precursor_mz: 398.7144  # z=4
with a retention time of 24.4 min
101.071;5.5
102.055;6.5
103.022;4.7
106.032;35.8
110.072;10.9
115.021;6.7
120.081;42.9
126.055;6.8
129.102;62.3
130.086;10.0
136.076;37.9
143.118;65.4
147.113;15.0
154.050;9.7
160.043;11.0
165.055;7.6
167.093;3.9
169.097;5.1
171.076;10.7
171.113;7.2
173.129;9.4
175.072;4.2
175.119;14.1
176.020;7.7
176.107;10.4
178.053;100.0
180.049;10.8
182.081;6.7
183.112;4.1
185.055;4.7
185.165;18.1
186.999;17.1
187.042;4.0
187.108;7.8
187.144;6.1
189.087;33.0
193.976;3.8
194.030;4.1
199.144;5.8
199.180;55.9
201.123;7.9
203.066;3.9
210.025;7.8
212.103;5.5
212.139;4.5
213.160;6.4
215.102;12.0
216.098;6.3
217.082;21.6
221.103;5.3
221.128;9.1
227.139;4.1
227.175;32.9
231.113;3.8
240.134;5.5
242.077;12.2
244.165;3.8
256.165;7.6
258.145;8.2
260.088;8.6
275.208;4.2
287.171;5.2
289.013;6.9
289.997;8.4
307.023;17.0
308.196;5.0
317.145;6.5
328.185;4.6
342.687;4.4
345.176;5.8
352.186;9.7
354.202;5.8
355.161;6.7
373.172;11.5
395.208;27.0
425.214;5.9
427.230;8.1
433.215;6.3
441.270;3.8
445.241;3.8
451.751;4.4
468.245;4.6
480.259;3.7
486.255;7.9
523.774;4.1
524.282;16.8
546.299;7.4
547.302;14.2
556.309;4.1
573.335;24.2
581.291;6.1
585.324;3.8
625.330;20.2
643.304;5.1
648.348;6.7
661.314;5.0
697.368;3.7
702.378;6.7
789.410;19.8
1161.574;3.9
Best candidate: IGDFLDKGLSGGEKR
Probability: 45%
Measured neutral mass: 1590.828 Da
What each peak is: y1 +R = 175.119, b2 +IG = 171.113, b4 +DF = 433.215, b5 +L = 546.299, b6 +D = 661.314, b7 +K = 789.410, b7^2 = 395.208, b9^2 +GL = 480.259, b10^2 +S = 523.774, y13-18^2 = 702.378, b6-18 = 643.304, a2 = 143.118, a3 = 258.145, imm E = 102.055, imm F = 120.081

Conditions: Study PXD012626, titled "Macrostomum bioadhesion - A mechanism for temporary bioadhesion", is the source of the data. The origin of the sample is Macrostomum lignano. Proteolytic enzyme: trypsin. Fragmentation: HCD; instrument: Q Exactive.